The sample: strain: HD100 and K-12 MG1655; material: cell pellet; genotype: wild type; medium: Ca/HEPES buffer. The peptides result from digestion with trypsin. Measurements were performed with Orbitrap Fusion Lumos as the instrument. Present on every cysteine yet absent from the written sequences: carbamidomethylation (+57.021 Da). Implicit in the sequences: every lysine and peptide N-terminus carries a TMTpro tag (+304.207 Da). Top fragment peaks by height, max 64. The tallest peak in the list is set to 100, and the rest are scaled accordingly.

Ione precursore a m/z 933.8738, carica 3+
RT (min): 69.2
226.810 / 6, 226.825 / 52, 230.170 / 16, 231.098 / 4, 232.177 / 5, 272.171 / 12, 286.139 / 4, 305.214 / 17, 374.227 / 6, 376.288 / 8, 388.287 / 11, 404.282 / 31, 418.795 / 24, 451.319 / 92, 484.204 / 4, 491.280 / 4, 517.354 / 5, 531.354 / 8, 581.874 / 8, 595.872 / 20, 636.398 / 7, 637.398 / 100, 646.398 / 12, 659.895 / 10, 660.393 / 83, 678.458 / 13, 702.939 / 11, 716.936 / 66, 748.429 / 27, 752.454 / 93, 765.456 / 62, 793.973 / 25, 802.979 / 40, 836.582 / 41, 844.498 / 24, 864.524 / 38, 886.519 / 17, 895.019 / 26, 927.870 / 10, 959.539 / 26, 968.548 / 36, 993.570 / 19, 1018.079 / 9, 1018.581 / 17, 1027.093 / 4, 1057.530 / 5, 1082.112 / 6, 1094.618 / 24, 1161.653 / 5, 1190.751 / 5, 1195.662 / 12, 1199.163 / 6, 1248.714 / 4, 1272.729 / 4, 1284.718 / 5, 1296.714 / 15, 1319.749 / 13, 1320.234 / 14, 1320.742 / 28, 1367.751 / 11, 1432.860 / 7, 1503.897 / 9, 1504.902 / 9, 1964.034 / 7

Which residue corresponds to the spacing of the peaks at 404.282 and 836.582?
Observed 432.300, residue mass 432.302, matched to lysine (K) with a TMTpro tag.

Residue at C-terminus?
K, lysine.

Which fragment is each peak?
y1 +K 451.319; y2 +W 637.398; y3 +Q 765.456; y4 +V 864.524; y5 +E 993.570; y6 +T 1094.618; y7 +T 1195.662; y8 +T 1296.714; y9 +A 1367.751; y14 1964.034; b1 +V 404.282; b2 +K 836.582; b2++ 418.795; b4++ +PQ 531.354; b5++ +E 595.872; b6++ +E 660.393; b7 +L 1432.860; b7++ 716.936; b8 +A 1503.897; b8++ 752.454; b9++ +T 802.979; b12++ +TTE 968.548; b13++ +V 1018.079; b14++ +Q 1082.112; y3-NH3 748.429; b9-H2O++ 793.973; b10-H2O++ 844.498; b11-H2O++ 895.019; b12-H2O++ 959.539; a1 376.288; parent-H2O+++ 927.870; TE internal 231.098; PQEE internal 484.204; whole tag 305.214; b13++ 13C 1018.581; b8 13C 1504.902

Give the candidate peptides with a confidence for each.
VKPQEELATTTEVQWK, probability 0.99

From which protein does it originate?
FecR protein domain-containing protein (Bd2405, Q6MKI5), residues 325 to 340.

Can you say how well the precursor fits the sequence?
We calculate m/z 933.8739, so the error is -0.1 ppm.

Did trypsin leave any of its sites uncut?
Zero missed sites.